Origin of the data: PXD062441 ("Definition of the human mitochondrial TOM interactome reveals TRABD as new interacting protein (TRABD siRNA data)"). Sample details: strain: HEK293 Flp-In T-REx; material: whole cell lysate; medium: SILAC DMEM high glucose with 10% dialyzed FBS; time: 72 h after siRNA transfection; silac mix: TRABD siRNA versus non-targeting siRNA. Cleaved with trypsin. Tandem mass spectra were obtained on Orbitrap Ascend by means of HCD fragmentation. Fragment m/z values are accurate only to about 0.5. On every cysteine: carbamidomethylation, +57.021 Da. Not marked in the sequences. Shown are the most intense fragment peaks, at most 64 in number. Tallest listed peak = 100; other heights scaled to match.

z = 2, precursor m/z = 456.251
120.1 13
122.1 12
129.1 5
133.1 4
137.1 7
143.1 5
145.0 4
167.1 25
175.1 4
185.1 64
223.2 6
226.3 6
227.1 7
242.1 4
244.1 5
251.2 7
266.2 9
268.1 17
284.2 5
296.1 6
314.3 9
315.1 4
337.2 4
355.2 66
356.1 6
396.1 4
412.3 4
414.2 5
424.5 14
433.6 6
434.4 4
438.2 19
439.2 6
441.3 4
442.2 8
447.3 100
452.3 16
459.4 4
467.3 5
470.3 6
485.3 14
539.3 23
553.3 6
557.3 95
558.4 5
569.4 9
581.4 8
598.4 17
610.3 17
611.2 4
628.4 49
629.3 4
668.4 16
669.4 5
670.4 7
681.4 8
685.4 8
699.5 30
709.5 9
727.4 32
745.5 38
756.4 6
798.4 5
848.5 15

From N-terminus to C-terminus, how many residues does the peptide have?
It has 7 residues.

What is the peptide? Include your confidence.
R[Label:13C(6)15N(4)]FQDAVR[Label:13C(6)15N(4)] (very strong)

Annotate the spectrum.
y1 185.1
y2 284.2
y3 355.2
y4 470.3
y5 598.4
y6 745.5
b2 314.3
b3 442.2
b4 557.3
b5 628.4
b6 727.4
y1-18 167.1
y2-18 266.2
y3-18 337.2
y4-18 452.3
y5-17 581.4
b2-18 296.1
b4-18 539.3
b5-18 610.3
b6-18 709.5
a3 414.2
parent-18^2 447.3
Imm-F 120.1
y3 M+1 356.1
b4 M+1 558.4
b5 M+1 629.3

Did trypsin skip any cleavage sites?
The peptide contains none.